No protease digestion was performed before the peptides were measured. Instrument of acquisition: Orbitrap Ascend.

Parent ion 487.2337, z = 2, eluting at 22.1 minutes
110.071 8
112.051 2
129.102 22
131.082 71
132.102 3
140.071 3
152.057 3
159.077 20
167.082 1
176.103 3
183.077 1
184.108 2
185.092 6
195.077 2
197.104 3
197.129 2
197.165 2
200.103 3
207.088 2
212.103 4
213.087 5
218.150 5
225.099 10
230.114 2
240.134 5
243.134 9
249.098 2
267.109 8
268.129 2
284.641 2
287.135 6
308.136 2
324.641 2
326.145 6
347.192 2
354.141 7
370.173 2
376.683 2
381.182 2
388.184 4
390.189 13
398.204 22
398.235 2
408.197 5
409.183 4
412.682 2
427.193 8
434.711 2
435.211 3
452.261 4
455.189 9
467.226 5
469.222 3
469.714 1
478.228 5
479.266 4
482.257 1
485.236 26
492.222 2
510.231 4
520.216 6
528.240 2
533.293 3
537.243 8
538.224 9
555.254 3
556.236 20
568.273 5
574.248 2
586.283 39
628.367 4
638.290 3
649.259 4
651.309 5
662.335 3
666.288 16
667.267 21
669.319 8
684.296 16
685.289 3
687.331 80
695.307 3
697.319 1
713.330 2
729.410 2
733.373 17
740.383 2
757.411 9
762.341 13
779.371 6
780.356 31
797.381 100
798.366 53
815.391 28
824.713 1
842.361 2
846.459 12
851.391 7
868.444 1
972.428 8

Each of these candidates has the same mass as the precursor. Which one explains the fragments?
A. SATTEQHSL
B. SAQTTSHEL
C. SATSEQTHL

Candidate B: SAQTTSHEL. b and y ions matched: 5 for A, 11 for B and 5 for C.

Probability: 99%
Ion assignments: 132.10 y1 +L, 398.20 y3 +HE, 485.24 y4 +S, 586.28 y5 +T, 687.33 y6 +T, 815.39 y7 +Q, 408.20 y7^2, 159.08 b2 +SA, 287.14 b3 +Q, 388.18 b4 +T, 842.36 b8, 243.13 y2-H2O, 467.23 y4-H2O, 568.27 y5-H2O, 284.64 y5-H2O^2, 669.32 y6-H2O, 797.38 y7-H2O, 798.37 y7-NH3, 434.71 y8-H2O^2, 370.17 b4-H2O, 695.31 b7-H2O, 412.68 b8-H2O^2, 131.08 a2, 478.23 parent-H2O^2, 197.10 int. SH-CO, 200.10 int. AQ, 207.09 int. SH-H2O, 212.10 int. QT-H2O, 225.10 int. SH, 230.11 int. QT, 249.10 int. HE-H2O, 267.11 int. HE, 308.14 int. TSH-H2O, 326.15 int. TSH, 354.14 int. SHE, 427.19 int. TTSH, 455.19 int. TSHE, 110.07 imm(H)
Likely co-fragmented peptide: KLAESVEKA [z=2] - 218.15 y2, 347.19 y3, 533.29 y5, 628.37 b6, 662.34 y6, 733.37 y7, 757.41 b7, 846.46 y8